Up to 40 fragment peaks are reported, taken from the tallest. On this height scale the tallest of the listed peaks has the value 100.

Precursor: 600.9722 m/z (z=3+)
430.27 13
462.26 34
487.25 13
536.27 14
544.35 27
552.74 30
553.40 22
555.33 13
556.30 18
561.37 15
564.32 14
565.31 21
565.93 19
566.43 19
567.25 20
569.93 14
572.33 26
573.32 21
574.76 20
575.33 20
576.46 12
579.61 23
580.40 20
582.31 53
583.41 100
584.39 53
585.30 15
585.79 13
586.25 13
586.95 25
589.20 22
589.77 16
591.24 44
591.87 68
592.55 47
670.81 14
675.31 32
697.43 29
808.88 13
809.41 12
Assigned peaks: 462.26 -> y3, 561.37 -> y4, 675.31 -> y5, 552.74 -> y8 2+, 808.88 -> y12 2+, 697.43 -> b6
Interpretation: AIWNVINWENVTE[Carbamidomethyl]R
Estimated probability: 0.40
Precursor neutral mass: 1799.895 Da

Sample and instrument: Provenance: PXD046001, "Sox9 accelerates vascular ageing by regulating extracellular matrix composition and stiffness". The sample comes from Homo sapiens. Proteolytic enzyme: trypsin. What were the spectra measured on? Orbitrap Fusion Lumos. Low-resolution MS/MS; allow 0.5 m/z on fragment masses.